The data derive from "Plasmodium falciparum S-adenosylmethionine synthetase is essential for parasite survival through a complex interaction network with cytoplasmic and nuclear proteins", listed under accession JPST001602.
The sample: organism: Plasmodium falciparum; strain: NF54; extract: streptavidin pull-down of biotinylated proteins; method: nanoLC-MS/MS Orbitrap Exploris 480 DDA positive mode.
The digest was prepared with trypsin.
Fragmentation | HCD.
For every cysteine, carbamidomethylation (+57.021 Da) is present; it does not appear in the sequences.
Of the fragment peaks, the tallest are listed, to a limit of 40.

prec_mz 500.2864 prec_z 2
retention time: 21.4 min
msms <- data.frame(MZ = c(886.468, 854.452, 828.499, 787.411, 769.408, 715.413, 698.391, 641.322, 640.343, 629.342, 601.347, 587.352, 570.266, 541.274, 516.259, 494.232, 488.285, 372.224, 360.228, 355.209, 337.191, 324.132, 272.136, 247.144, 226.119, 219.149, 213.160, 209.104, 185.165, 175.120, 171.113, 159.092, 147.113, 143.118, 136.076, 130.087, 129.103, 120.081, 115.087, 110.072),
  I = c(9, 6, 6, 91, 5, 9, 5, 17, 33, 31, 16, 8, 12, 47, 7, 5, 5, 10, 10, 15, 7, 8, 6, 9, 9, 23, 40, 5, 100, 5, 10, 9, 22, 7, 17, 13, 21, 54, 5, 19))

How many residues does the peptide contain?
Number of residues: 9.

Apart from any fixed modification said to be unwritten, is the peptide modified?
Negative.

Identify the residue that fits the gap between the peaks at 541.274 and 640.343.
The match is valine (V): gap 99.069, residue mass 99.068.

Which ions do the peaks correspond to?
185.165 a2; 787.411 y7; 120.081 imm. F; 541.274 y5; 213.160 b2; 640.343 y6; 219.149 int. VF-28; 147.113 y1; 129.103 y1-18; 110.072 imm. H; 355.209 y3; 130.087 y1-17; 360.228 b3; 247.144 int. VF; 324.132 int. GEH; 769.408 y7-18; 209.104 int. HA

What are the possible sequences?
LVFVGEHAK (secure)

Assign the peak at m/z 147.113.
At m/z 147.113: y1, corresponding to the last residue (K), charge 1+.

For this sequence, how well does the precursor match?
A theoretical m/z of 500.2847 puts the error at +3.3 ppm.